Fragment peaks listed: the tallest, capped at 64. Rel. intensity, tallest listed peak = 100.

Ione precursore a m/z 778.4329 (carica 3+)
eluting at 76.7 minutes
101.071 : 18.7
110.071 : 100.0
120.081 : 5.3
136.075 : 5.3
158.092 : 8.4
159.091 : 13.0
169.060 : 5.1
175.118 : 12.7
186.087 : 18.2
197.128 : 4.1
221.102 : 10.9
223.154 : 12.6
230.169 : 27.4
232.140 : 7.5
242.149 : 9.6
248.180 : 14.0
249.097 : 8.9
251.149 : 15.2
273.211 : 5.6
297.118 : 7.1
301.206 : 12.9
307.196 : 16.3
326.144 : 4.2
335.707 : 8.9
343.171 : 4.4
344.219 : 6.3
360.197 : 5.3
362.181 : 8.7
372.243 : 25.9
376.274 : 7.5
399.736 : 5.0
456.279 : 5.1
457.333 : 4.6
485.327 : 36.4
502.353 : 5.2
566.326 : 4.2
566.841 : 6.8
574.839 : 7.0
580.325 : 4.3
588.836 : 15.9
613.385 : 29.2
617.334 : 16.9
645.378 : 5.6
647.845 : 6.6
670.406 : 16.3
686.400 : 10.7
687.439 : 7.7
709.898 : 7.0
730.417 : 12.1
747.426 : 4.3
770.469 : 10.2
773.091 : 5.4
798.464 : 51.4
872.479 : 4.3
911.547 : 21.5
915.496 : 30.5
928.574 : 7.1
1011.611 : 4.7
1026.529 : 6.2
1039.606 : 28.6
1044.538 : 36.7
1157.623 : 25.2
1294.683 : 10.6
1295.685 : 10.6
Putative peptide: [+229.1629]-AALQGQLQHLEGQLGSLQGR
Match confidence: 99%
Modified residues: a TMT 6/10/11-plex tag on the N-terminus
Molecular formula: C97[13C]4H170N31[15N]O31
Theoretical neutral mass: 2332.2814 Da
Matched intensity: 77%
Cleavages seen: 16 of 19
Protein: Coiled-coil domain-containing protein 88B (Ccdc88b, Q4QRL3)
Position in protein: 1000-1019
Measured neutral mass: 2332.277 Da
Residues whose order the peaks leave open: G12-Q13, G15-L17
Peak annotations: [(110.071, "imm(H)"), (798.464, "b6"), (1044.538, "y10"), (485.327, "b3"), (915.496, "y9"), (613.385, "b4"), (1039.606, "b8"), (230.169, "cleaved tag"), (372.243, "b2"), (1157.623, "y11"), (911.547, "b7"), (101.071, "imm(Q)"), (186.087, "int QG"), (617.334, "y6"), (670.406, "b5"), (588.836, "b9++"), (251.149, "int HL"), (301.206, "b1"), (175.118, "y1"), (223.154, "int HL-CO"), (730.417, "y7"), (1295.685, "y12 iso1"), (1294.683, "y12"), (770.469, "a6"), (242.149, "int LQ"), (158.092, "y1-NH3"), (232.140, "y2"), (709.898, "b11++"), (647.845, "y12++"), (1026.529, "y10-H2O"), (645.378, "b10++"), (273.211, "a1"), (360.197, "y3"), (1011.611, "a8"), (457.333, "a3"), (343.171, "y3-NH3"), (580.325, "b9-NH3++")]

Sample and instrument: The analysed material came from Mus musculus. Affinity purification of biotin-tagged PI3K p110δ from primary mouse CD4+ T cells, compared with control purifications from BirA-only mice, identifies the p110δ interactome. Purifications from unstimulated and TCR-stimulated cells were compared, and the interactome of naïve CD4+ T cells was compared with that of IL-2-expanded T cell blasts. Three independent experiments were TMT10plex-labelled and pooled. Sample conditions: material: CD4+ T cell blasts; extract: streptavidin affinity purification; mixed: p110δ-AviTag vs control pull-down, unstimulated vs TCR-stimulated. Digestion was done with trypsin. MS/MS on Q Exactive Plus, fragmentation by HCD.